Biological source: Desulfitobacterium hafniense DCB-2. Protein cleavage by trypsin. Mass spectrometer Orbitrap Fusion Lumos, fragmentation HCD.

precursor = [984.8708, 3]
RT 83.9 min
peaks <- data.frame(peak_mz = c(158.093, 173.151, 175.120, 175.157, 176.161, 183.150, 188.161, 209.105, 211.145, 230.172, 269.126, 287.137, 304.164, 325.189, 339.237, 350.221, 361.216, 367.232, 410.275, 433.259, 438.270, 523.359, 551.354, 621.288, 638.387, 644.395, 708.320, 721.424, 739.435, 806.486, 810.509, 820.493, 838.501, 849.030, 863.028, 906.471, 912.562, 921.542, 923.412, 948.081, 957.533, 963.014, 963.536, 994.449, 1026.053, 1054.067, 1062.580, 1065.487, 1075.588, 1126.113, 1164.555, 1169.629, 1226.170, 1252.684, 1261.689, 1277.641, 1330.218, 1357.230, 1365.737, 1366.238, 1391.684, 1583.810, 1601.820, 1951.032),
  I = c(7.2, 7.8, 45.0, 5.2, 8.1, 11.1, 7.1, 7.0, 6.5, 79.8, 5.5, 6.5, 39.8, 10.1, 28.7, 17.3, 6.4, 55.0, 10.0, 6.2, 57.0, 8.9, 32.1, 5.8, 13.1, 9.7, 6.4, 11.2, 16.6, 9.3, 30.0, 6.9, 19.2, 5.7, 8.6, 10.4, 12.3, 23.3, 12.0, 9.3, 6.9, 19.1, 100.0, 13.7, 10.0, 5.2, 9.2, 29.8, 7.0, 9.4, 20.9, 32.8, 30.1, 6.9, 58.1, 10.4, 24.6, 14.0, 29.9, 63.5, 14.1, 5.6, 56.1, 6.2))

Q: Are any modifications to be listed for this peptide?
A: Yes, the following: a TMT 6/10/11-plex tag on the N-terminus and oxidation on M7.

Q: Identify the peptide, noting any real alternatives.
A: (+229.16)-HAISTVM(+15.99)PLRPINLVAASQSSTEER (99%)

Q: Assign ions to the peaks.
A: y1-NH3 = 158.09 | y1 = 175.12 | internal PL-CO = 183.15 | internal PL = 211.15 | whole tag = 230.17 | y2-NH3 = 287.14 | y2 = 304.16 | internal PIN = 325.19 | a1 = 339.24 | b5-H2O^2 = 361.22 | b1 = 367.23 | a2 = 410.28 | b2 = 438.27 | a3 = 523.36 | b3 = 551.35 | y5 = 621.29 | b4 = 638.39 | y6 = 708.32 | b5-H2O = 721.42 | b5 = 739.44 | a6 = 810.51 | b6-H2O = 820.49 | b6 = 838.50 | b7-CH4SO = 921.54 | y8 = 923.41 | precursor-CH4SO^3 = 963.54 | y9 = 994.45 | y10 = 1065.49 | y11 = 1164.56 | y12 = 1277.64 | y13 = 1391.68 | y15-H2O = 1583.81 | y15 = 1601.82 | y18-NH3 = 1951.03

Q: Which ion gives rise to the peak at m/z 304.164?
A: m/z 304.164 represents y2, namely the last 2 residues (ER), charge 1+.